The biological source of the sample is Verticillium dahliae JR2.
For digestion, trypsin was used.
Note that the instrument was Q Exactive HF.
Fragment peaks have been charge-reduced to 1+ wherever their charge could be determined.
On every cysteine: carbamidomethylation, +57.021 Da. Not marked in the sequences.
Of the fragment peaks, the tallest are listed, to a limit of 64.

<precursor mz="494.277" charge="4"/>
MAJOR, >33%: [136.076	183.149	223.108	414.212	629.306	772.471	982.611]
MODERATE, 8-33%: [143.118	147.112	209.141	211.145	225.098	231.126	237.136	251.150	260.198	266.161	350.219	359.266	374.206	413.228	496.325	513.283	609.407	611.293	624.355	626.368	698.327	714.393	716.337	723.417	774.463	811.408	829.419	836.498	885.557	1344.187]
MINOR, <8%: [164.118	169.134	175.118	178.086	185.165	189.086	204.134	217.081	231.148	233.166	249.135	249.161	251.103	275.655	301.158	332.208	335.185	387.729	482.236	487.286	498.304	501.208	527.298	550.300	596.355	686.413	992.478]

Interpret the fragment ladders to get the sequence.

Taking the precursor at m/z 494.277 with its charge of 4+, we get a neutral mass of 1973.079 Da.

y series, reading in from the C-terminus, initial value water plus a proton (19.018):
y1 147.112: +128.094 = K
y2 260.198: +113.086 = L/I
y3 359.266: +99.068 = V
y4 496.325: +137.059 = H
y5 609.407: +113.082 = L/I
y6 772.471: +163.064 = Y
y7 885.557: +113.086 = L/I
y8 982.611: +97.054 = P
From the last y ion to the intact peptide (MH+): 991.48 = a gap of unknown composition

b ions: N-terminus first, starting mass one proton (1.007):
b2 266.161: +265.154 = a gap that could be H + K
b4 482.236: +216.075 = a gap that could be D + T, or E + S
b5 629.306: +147.070 = F
b7 829.419: +200.113 = a gap that could be L/I + S, or T + V
b8 992.478: +163.059 = Y

These steps get as far as <265.154><216.075>F<200.113>YPLYLHVLK, leaving the gaps open. L stands for leucine or isoleucine, which have the same mass.

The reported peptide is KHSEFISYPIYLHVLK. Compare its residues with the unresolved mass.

The gap of 265.154 is KH, calculated 265.154.
The gap of 216.075 is SE, calculated 216.075.
The gap of 200.113 is IS, calculated 200.116.
Total: 1973.077 Da calculated, 1973.079 Da from the precursor.

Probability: 0.98
Peak identities: 136.076 (Y immonium), 147.112 (y(1)), 183.149 (PI-CO internal), 189.086 (SE-CO internal), 209.141 (HV-CO internal), 211.145 (PI internal), 217.081 (SE internal), 223.108 (SY-CO internal), 225.098 (HS internal), 237.136 (HV internal), 249.135 (b(2)-NH3), 251.103 (SY internal), 251.150 (LH internal), 260.198 (y(2)), 266.161 (b(2)), 335.185 (b(3)-H2O), 350.219 (LHV internal), 359.266 (y(3)), 374.206 (YPI internal), 414.212 (YLH internal), 482.236 (b(4)), 496.325 (y(4)), 501.208 (HSEF internal), 513.283 (YLHV internal), 527.298 (IYLH internal), 609.407 (y(5)), 611.293 (b(5)-H2O), 624.355 (PIYLH internal), 629.306 (b(5)), 723.417 (PIYLHV internal), 772.471 (y(6)), 811.408 (b(7)-H2O), 829.419 (b(7)), 885.557 (y(7)), 982.611 (y(8)), 992.478 (b(8))